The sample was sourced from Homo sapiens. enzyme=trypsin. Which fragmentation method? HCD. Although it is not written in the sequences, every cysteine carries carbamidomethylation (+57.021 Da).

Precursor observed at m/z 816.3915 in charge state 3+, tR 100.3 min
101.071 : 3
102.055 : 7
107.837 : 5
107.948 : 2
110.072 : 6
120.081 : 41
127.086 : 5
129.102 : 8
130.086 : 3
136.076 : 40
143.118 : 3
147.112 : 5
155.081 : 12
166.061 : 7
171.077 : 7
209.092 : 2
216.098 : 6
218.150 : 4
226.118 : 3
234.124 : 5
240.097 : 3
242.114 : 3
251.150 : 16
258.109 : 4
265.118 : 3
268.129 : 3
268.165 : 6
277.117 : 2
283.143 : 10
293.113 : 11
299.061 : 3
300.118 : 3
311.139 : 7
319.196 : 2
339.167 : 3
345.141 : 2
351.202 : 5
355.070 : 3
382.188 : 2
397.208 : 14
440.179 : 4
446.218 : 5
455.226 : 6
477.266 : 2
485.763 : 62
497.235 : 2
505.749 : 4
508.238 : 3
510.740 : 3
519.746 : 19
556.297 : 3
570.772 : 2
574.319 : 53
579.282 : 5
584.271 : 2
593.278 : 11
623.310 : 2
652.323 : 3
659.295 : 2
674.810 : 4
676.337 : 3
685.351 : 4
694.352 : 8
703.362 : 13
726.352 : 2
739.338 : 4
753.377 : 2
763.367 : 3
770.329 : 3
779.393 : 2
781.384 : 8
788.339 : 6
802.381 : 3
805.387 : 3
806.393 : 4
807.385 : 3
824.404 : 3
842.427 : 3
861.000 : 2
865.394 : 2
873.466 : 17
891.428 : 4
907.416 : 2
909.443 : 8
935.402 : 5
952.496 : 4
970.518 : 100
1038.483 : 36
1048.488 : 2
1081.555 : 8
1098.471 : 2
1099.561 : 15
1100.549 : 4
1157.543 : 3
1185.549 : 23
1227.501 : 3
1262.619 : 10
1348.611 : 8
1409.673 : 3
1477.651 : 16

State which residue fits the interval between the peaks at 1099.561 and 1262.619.
Here the gap is 163.058, a match for tyrosine (Y) with its residue mass of 163.063.

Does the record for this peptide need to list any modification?
The answer is no.

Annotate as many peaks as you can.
{"y_1": 147.112, "y_2": 218.150, "y_3": 319.196, "y_5": 477.266, "y_6": 574.319, "y_7": 703.362, "y_9": 873.466, "y_10": 970.518, "y_10 2+": 485.763, "y_11": 1099.561, "y_12": 1262.619, "b_2": 251.150, "b_6": 623.310, "b_7": 694.352, "b_8": 781.384, "b_9": 909.443, "b_9 2+": 455.226, "b_10": 1038.483, "b_10 2+": 519.746, "b_11": 1185.549, "b_11 2+": 593.278, "b_12": 1348.611, "b_12 2+": 674.810, "b_13": 1477.651, "b_13 2+": 739.338, "y_1-H2O": 129.102, "y_1-NH3": 130.086, "y_7-H2O": 685.351, "y_10-H2O": 952.496, "y_11-H2O": 1081.555, "b_7-H2O": 676.337, "b_8-H2O": 763.367, "b_8-H2O 2+": 382.188, "b_9-H2O": 891.428, "b_9-H2O 2+": 446.218, "b_10-H2O 2+": 510.740, "b_11-H2O 2+": 584.271, "internal PG-CO": 127.086, "internal PG": 155.081, "internal SQ": 216.098, "internal QE-H2O": 240.097, "internal QE": 258.109, "internal YE-CO": 265.118, "internal PGL": 268.165, "internal EF": 277.117, "internal FY-CO": 283.143, "internal YE": 293.113, "internal FY": 311.139, "internal SQE": 345.141, "internal EPGL": 397.208, "internal EFY": 440.179, "Imm-Q": 101.071, "Imm-E": 102.055, "Imm-H": 110.072, "Imm-F": 120.081, "Imm-Y": 136.076}

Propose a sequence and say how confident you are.
1. IHPSTSASQEFYEPGLEPSATAK | very strong

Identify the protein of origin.
Nesprin-1 (SYNE1, Q8NF91), residues 5914 to 5936.

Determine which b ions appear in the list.
b2, b6, b7, b8, b9, b10, b11, b12 and b13.